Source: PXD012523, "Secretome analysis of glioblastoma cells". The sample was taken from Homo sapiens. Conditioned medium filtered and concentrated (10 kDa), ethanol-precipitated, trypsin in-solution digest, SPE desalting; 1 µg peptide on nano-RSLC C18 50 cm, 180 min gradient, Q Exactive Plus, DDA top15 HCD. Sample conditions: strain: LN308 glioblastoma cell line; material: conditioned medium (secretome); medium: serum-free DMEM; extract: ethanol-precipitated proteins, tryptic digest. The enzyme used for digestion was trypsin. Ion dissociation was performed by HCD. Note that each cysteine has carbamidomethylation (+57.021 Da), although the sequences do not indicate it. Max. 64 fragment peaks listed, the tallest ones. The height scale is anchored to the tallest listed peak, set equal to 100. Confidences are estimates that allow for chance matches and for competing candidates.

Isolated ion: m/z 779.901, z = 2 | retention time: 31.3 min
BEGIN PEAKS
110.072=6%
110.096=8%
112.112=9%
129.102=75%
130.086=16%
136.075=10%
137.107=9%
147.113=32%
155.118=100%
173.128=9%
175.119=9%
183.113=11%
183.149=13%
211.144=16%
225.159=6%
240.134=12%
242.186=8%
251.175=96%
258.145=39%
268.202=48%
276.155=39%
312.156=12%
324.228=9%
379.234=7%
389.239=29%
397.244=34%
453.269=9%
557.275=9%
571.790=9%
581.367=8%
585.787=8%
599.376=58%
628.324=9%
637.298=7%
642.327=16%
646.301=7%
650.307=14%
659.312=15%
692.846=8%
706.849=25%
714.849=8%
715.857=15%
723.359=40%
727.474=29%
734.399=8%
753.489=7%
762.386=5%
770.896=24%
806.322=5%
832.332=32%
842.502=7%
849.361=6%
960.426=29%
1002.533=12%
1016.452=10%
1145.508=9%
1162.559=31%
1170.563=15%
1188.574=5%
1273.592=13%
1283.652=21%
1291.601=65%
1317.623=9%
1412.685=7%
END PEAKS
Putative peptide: [+26.0157]-LKECCDKPLLEK - 0.80
Precursor neutral mass: 1557.787 Da
Identified fragments: 112.112 = a1, 129.102 = y1-H2O, 130.086 = y1-NH3, 147.113 = y1, 183.149 = internal PL-CO, 211.144 = internal PL, 251.175 = b2-NH3, 258.145 = y2-H2O, 268.202 = b2, 276.155 = y2, 324.228 = internal PLL, 379.234 = b3-H2O, 389.239 = y3, 397.244 = b3, 453.269 = internal PLLE, 557.275 = b4, 581.367 = y5-H2O, 585.787 = b9++, 599.376 = y5, 637.298 = y10-H2O++, 642.327 = b10++, 646.301 = y10++, 706.849 = b11++, 727.474 = y6, 770.896 = precursor-H2O++, 832.332 = b6, 842.502 = y7, 960.426 = b7, 1002.533 = y8, 1162.559 = y9, 1170.563 = b9, 1273.592 = y10-H2O, 1283.652 = b10, 1291.601 = y10, 1412.685 = b11